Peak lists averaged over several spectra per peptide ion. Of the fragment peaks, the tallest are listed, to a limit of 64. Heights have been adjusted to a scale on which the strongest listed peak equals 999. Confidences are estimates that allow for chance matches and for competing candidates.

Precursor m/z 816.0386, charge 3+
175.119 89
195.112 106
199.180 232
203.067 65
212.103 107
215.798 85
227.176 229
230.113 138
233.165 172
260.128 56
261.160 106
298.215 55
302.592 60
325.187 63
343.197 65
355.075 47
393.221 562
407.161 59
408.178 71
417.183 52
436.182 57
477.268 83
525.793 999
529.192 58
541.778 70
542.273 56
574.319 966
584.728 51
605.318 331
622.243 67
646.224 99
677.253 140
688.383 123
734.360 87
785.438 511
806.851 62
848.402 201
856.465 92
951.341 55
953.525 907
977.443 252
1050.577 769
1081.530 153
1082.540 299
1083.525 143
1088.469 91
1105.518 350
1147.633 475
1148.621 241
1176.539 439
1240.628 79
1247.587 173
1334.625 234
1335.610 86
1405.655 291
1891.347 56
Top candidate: SDTQNMSGFDN(+0.98)TPPPAPPVVMSR
Confidence: 0.80
Competing matches: SDTQN(+0.98)MSGFDNTPPPAPPVVMSR (0.10)
Too few site-determining ions to place the modification firmly.
Fragment ions for the leading candidate: 175.119 y1, 688.383 y6, 785.438 y7, 393.221 y7(2+), 856.465 y8, 953.525 y9, 477.268 y9(2+), 1050.577 y10, 525.793 y10(2+), 1147.633 y11, 574.319 y11(2+), 203.067 b2, 677.253 b6, 529.192 b5-NH3, 195.112 int PP, 212.103 int TQ-H2O, 230.113 int TQ, 407.161 int SGFD, 1148.621 y11+i

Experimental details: The sample comes from Escherichia coli. MS2 fragmentation method: HCD.